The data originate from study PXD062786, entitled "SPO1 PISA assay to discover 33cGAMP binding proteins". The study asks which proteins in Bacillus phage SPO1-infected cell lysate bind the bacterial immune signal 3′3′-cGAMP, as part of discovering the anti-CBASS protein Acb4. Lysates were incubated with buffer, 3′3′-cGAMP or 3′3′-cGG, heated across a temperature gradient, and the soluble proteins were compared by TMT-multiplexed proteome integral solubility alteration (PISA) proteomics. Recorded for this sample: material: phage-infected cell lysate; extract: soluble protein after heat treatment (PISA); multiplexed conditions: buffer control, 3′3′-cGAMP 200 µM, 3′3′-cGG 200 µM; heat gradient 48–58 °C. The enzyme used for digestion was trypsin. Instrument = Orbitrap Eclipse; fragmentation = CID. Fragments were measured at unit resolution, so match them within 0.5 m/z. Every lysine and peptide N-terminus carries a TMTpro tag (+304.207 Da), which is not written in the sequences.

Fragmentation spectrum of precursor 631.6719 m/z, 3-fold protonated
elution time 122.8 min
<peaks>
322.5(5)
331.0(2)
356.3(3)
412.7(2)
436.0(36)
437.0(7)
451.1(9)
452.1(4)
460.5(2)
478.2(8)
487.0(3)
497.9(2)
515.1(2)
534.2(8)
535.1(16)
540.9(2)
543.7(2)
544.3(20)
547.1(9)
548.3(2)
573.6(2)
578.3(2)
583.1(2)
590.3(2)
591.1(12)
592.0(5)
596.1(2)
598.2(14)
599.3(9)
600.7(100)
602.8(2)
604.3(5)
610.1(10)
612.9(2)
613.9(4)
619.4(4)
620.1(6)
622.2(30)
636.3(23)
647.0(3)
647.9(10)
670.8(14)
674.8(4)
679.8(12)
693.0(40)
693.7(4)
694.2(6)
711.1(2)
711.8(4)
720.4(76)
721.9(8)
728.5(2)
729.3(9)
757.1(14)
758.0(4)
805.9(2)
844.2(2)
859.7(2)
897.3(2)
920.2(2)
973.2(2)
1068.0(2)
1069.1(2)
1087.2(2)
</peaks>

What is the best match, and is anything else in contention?
ELPISENLASVNM(+15.99)R
Confidence in the match: 99%

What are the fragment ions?
436.0 y3, 437.0 y3+i, 535.1 y4, 544.3 b7^2, 547.1 b2, 600.7 b8^2, 622.2 y5, 636.3 b9^2, 670.8 b10-H2O^2, 679.8 b10^2, 693.0 y6, 720.4 b11-H2O^2, 729.3 b11^2 or a4, 757.1 b4, 758.0 b4+i, 920.2 y8

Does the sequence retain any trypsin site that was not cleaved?
Count: 0.